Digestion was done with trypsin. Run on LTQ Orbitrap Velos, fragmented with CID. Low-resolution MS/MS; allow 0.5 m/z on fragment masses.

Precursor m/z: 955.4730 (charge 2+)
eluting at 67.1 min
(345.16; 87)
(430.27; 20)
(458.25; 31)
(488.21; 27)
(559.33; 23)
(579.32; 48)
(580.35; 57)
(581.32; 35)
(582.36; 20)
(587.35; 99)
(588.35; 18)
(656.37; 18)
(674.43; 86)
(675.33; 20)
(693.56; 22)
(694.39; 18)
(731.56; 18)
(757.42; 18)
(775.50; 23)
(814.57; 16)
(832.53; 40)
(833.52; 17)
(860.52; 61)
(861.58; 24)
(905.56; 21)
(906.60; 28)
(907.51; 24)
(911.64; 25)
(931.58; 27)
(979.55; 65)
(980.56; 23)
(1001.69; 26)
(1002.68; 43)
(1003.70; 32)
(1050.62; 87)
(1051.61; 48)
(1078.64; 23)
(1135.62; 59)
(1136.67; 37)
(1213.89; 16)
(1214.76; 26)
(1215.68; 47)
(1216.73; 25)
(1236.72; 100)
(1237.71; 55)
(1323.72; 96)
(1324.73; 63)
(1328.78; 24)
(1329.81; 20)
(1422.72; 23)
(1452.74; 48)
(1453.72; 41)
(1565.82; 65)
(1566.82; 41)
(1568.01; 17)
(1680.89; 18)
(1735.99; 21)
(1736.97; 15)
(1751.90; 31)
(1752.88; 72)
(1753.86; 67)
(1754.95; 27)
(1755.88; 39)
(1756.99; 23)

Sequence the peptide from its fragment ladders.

The precursor, m/z 955.4730 with charge state 2+, has neutral mass 1908.931 Da.

y ions read from the C-terminal end; the starting point is water plus a proton (19.018):
y(n) 488.21: +469.19 = residues left unassigned
y(n) 860.52: +372.31 = perhaps W + W
y(n) 931.58: +71.06 = A
y(n) 1078.64: +147.06 = F
y(n) 1135.62: +56.98 = G
y(n) 1236.72: +101.10 = T
y(n) 1323.72: +87.00 = S
y(n) 1452.74: +129.02 = E
y(n) 1565.82: +113.08 = L/I
Step from the final y ion to the whole peptide (MH+): 344.12 = D with the terminal +229.16

Start at 1.007 (a proton) and follow the b series from the N-terminus:
b1 345.16: +344.15 = D with the terminal +229.16
b2 458.25: +113.09 = L/I
b3 587.35: +129.10 = E
b5 775.50: +188.15 = tentatively G + M, or S + T, order unknown
b6 832.53: +57.03 = G
b7 979.55: +147.02 = F
b8 1050.62: +71.07 = A
b10 1422.72: +372.10 = perhaps W + W
b(n) 1735.99: +313.27 = residues left unassigned
Final b -> MH+ less water: 155.94 = R

Combined: (+229.16)-DLESTGFA(372.10 Da)(313.27 Da)R. These steps give only the mass of each gap. Any L could be I.

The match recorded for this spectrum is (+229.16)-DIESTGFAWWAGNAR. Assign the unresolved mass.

372.10 = WW (calculated 372.159)
313.27 = AGNA (calculated 313.139)
Whole peptide: calculated 1908.932 Da, measured 1908.931.

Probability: 99%
Fragment matches: 488.21: y5; 860.52: y7; 931.58: y8; 1078.64: y9; 1135.62: y10; 1236.72: y11; 1323.72: y12; 1452.74: y13; 1565.82: y14; 345.16: b1; 458.25: b2; 587.35: b3; 775.50: b5; 832.53: b6; 979.55: b7; 1050.62: b8; 1422.72: b10; 1735.99: b14; 757.42: b5-18; 814.57: b6-18; 430.27: a2; 559.33: a3; 656.37: y6-18 or b4-18; 674.43: y6 or b4; 588.35: b3 13C; 833.52: b6 13C; 861.58: y7 13C; 980.56: b7 13C; 1051.61: b8 13C; 1136.67: y10 13C; 1237.71: y11 13C; 1324.73: y12 13C; 1453.72: y13 13C; 1566.82: y14 13C; 1736.97: b14 13C